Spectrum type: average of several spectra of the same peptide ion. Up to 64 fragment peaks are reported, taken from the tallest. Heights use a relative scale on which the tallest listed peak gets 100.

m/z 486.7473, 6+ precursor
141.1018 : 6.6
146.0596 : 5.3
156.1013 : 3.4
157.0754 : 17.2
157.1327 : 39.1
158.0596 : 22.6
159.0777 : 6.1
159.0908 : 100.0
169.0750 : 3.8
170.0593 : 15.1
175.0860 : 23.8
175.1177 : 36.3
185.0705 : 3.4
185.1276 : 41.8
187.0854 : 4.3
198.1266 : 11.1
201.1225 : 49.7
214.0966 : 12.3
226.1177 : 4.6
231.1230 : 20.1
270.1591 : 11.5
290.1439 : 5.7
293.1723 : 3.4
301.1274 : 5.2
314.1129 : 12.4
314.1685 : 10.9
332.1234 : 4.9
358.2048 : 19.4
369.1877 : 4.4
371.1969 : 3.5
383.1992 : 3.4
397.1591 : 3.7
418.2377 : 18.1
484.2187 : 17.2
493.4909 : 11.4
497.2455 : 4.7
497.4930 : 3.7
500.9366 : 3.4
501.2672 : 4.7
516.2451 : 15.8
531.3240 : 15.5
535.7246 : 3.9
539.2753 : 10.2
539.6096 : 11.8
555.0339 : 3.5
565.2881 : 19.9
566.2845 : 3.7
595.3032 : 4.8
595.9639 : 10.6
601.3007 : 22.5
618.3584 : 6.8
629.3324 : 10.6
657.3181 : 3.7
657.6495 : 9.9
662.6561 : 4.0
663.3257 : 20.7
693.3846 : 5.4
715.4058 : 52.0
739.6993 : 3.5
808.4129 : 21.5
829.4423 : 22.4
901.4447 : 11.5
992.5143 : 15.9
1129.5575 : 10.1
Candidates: {"ALEW[Oxidation]LADIWWDDKKHYNPSLKDR": "95%"}
Monoisotopic mass: 2914.4402 Da
Matched intensity: 69%
Cleavages seen: 18 of 22
Residues whose order the peaks leave open: A1-L2, A6-I8
Peak assignments: 157.1327 [a2]; 159.0908 [imm(W)]; 175.1177 [y1]; 185.1276 [b2]; 201.1225 [int. SL]; 290.1439 [y2]; 301.1274 [int. HY]; 314.1129 [int. EW[Oxidation]-H2O]; 314.1685 [b3]; 332.1234 [int. EW[Oxidation]]; 358.2048 [y6++]; 418.2377 [y3]; 500.9366 [y12+++]; 501.2672 [y12+++ 13C]; 516.2451 [b4]; 531.3240 [y4]; 539.2753 [y13+++]; 539.6096 [y13+++ 13C]; 565.2881 [y9++]; 601.3007 [y14+++]; 618.3584 [y5]; 629.3324 [b5]; 663.3257 [y15+++]; 693.3846 [y11++]; 715.4058 [y6]; 808.4129 [y13++]; 829.4423 [y7]; 901.4447 [y14++]; 992.5143 [y8]; 1129.5575 [y9]

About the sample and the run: Fragment ions were generated by HCD.